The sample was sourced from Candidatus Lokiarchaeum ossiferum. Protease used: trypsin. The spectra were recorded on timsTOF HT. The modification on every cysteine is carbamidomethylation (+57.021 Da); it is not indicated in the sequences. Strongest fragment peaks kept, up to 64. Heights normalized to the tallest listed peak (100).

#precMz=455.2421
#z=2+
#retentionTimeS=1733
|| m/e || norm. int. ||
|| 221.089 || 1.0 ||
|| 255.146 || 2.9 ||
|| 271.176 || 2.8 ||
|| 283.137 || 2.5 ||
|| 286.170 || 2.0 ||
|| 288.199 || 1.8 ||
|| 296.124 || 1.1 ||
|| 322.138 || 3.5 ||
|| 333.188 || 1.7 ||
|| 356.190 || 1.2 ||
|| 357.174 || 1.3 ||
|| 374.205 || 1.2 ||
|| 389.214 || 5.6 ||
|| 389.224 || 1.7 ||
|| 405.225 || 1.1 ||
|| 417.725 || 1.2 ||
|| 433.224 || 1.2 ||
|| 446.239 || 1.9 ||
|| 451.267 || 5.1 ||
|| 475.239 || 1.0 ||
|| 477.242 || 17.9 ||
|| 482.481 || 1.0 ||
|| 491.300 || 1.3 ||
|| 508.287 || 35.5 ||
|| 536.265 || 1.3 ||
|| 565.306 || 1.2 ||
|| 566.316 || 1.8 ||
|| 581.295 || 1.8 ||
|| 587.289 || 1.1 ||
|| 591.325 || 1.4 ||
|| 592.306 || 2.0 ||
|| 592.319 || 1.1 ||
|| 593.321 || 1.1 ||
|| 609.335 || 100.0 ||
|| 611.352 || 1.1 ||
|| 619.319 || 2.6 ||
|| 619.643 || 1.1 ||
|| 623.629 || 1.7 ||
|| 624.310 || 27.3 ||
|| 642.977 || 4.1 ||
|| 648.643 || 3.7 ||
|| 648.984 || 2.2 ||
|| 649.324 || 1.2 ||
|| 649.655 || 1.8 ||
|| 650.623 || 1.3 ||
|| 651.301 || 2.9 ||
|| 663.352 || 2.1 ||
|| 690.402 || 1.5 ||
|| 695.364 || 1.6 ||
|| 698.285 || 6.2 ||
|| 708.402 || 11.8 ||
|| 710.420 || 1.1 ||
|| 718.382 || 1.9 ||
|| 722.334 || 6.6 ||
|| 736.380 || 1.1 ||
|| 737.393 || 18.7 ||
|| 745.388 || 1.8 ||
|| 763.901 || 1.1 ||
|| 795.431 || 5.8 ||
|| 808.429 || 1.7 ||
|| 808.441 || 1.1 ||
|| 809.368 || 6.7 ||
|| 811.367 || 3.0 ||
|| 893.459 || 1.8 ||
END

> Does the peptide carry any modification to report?
Negative.

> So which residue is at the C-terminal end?
Arginine, symbol R.

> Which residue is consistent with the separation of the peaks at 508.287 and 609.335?
Peak-to-peak difference 101.048; matches threonine (T), residue mass 101.048.

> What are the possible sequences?
GGSVTGYLR
Reliability: 99%

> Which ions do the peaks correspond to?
[(271.18, "y2-NH3"), (283.14, "b4-H2O"), (288.20, "y2"), (322.14, "internal-TGY"), (389.21, "y7-H2O++"), (417.73, "y8-H2O++"), (446.24, "precursor-H2O++"), (451.27, "y3"), (508.29, "y4"), (591.33, "y5-H2O"), (592.31, "y5-NH3"), (609.34, "y5"), (690.40, "y6-H2O"), (708.40, "y6"), (795.43, "y7")]

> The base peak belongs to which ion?
m/z 609.335: y5, the last 5 residues (TGYLR), charge 1+.